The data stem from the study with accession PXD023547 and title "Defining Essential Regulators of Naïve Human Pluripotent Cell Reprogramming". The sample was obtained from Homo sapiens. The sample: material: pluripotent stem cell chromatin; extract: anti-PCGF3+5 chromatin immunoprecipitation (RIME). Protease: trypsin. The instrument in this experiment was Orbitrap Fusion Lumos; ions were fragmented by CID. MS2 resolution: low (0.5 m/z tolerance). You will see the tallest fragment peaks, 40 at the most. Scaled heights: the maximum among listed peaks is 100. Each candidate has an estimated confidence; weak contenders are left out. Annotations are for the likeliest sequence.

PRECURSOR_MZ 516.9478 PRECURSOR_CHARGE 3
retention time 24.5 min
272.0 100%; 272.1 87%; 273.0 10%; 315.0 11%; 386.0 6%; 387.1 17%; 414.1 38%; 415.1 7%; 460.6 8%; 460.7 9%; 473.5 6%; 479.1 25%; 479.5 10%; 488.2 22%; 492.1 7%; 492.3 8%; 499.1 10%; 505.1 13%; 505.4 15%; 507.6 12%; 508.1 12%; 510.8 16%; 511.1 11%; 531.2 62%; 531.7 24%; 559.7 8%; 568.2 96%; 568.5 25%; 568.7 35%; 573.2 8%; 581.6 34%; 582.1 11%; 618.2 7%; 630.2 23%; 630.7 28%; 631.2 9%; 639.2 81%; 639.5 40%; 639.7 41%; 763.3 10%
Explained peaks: y2 at 272.0, b3 at 315.0, y3 at 387.1, b4 at 414.1, b4 isotope at 415.1, y5++ at 460.7, y10+++ at 479.5, y4 at 488.2, prec-H2O+++ at 511.1, b7++ at 531.2, y7++ at 568.2, b8++ at 581.6, b9-H2O++ at 630.2, b9++ at 639.2
Rank 1: (ac)-ASNVTNK(tmtpro)TDPR
Confidence in the match: 0.98
Other possibilities: none found
Monoisotopic mass: 1547.8228 Da
Error: -0.8 ppm
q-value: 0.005
From protein: Heterogeneous nuclear ribonucleoproteins C1/C2 (HNRNPC, P07910)
Protein positions: 2-12
Species: Homo sapiens
Observed mass: 1547.822 Da
Residues the ladder does not order: S2-N3, T5-N6, P10-R11